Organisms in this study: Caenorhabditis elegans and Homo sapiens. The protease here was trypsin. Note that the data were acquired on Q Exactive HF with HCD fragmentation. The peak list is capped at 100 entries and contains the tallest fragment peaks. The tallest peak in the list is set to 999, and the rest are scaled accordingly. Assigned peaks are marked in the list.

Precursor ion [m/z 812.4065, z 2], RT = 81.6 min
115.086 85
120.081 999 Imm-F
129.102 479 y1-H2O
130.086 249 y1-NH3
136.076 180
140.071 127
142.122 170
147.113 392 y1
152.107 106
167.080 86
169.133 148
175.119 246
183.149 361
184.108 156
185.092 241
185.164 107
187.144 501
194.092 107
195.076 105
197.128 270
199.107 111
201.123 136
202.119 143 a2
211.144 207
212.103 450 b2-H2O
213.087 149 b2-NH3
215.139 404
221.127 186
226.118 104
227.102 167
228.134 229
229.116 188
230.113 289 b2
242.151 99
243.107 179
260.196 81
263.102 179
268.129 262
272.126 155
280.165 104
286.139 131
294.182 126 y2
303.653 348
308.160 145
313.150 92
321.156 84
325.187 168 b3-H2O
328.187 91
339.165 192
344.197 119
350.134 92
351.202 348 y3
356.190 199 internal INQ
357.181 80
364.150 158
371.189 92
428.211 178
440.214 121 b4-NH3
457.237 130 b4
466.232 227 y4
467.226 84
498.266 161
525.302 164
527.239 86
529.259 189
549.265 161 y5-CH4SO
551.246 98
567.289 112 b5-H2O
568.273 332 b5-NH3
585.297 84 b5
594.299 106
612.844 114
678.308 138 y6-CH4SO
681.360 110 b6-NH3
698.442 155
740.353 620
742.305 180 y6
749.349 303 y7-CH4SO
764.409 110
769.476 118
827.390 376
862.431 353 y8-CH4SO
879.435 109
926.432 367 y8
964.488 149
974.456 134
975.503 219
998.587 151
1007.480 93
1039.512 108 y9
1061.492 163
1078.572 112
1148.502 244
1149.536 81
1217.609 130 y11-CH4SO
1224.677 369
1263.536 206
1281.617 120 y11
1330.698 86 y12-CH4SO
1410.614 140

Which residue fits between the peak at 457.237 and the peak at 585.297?
Measured gap 128.060 versus residue mass 128.059: a match to glutamine (Q).

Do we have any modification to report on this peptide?
Yes. What should be reported: oxidation on M10.

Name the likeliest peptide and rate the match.
QTINQLLAEM[Oxidation]DGFK 99%

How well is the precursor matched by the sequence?
Theoretical m/z 812.4060; mass error +0.6 ppm.

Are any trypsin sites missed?
Zero missed sites.